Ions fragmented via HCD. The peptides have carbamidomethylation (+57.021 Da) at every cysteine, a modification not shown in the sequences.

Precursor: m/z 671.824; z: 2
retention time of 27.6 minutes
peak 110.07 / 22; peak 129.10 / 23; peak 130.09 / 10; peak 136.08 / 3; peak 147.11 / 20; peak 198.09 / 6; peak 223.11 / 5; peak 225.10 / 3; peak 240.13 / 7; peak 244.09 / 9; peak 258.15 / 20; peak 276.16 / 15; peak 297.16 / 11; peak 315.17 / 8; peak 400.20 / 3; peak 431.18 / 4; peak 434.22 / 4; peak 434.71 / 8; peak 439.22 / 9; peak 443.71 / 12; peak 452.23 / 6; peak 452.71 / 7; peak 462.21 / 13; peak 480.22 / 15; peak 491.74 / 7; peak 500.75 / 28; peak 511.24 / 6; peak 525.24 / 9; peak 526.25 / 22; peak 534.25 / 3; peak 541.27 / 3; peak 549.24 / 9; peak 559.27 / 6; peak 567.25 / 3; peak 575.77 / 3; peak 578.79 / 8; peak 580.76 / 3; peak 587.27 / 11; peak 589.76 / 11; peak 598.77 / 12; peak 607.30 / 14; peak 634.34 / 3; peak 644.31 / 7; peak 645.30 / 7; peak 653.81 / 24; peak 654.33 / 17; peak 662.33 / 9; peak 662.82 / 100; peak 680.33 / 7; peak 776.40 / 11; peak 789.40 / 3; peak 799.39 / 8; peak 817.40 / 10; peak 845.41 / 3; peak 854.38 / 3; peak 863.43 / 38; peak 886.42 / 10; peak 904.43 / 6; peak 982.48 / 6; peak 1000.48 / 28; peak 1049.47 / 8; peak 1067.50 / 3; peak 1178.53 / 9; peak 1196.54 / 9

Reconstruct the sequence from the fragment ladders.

The neutral mass calculated from the precursor m/z 671.824 and charge 2+ is 1341.633 Da.

y series (read from the C-terminus; start 19.018, water plus a proton):
y1 147.11: +128.09 = K
y2 276.16: +129.05 = E
y3 439.22: +163.06 = Y
y4 526.25: +87.03 = S
y6 776.40: +250.15 = a gap consistent with H + L/I
y7 863.43: +87.03 = S
y8 1000.48: +137.05 = H
The gap from the last y ion to the whole peptide (MH+) is 342.16, which corresponds to a gap consistent with R + W

Series: b; read from: N-terminus; start: a proton (1.007):
b 244.09: +243.08 = a gap consistent with D + Q, or E + N, or G + W
b 480.22: +236.13 = a gap consistent with H + V
b 567.25: +87.03 = S
b 680.33: +113.08 = L/I
b 817.40: +137.07 = H
b 904.43: +87.03 = S
b 1067.50: +163.07 = Y
b 1196.54: +129.04 = E
Last b ion to MH+ minus water: 128.09 = K

Across the two ladders, b 244.09 to the complement of y 1000.48: 99.08 = V

These singly charged ions give only part of the sequence: [gap 243.08]VHSLHSYEK. Leu and Ile weigh the same, so both are written L.

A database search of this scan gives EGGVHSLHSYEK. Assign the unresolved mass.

243.08: EGG, 243.086 by calculation
Its calculated mass is 1341.631 Da, and the precursor gives 1341.633.

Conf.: 0.99
Marked peaks: {"662.82": "prec-18^2", "863.43": "y7", "1000.48": "y8", "500.75": "y8^2", "129.10": "y1-18", "526.25": "y4", "110.07": "imm(H)", "147.11": "y1", "258.15": "y2-18", "276.16": "y2", "480.22": "b5", "607.30": "y11^2", "462.21": "b5-18", "443.71": "b9-18^2", "598.77": "b11^2", "776.40": "y6", "589.76": "b11-18^2", "130.09": "y1-17", "886.42": "b9-18", "817.40": "b8", "549.24": "b6-18", "662.33": "b7-18", "1196.54": "b11", "525.24": "b10-18^2", "439.22": "y3", "1178.53": "b11-18", "244.09": "b3", "1049.47": "b10-18", "578.79": "y10^2", "799.39": "b8-18", "452.71": "b9^2", "491.74": "y8-18^2", "680.33": "b7", "645.30": "y5-18", "982.48": "y8-18", "452.23": "a5", "904.43": "b9", "1067.50": "b10", "225.10": "internal-HS", "541.27": "y9-18^2", "534.25": "b10^2", "789.40": "a8", "136.08": "imm(Y)", "400.20": "b8-18^2", "845.41": "y7-18", "567.25": "b6"}